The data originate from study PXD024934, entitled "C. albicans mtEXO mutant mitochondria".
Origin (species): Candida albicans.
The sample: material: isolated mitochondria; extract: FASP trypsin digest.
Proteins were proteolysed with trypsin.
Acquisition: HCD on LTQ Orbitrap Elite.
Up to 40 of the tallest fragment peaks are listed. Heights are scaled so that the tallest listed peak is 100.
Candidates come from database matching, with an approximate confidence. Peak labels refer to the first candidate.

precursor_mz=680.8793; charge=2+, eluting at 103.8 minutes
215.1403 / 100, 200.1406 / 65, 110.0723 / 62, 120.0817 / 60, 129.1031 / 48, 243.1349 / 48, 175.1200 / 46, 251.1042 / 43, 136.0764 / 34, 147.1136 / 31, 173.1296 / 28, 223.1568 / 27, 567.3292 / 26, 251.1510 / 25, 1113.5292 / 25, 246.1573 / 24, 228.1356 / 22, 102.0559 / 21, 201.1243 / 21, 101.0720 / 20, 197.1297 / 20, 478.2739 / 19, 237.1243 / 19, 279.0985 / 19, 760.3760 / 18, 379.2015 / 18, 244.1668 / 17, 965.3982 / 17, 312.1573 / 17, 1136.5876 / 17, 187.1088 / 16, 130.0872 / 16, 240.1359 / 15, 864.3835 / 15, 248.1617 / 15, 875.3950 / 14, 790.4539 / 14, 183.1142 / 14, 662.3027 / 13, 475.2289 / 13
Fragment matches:
147.1136,y1
248.1617,y2
379.2015,y3
478.2739,y4
790.4539,y7
243.1349,b2
129.1031,y1-H2O
130.0872,y1-NH3
312.1573,b3-H2O
102.0559,a1
215.1403,a2
101.0720,imm. Q
Leading candidate: EISLQNVVVMTK, probability 0.99
Chemical formula: C59H105N15O19S
Monoisotopic mass: 1359.7432 Da
Matched intensity: 33%
Bond coverage: 6 of 11
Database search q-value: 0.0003
Species: Candida albicans
Residues whose order the peaks leave open: E1-I2, S3-Q5, N6-V8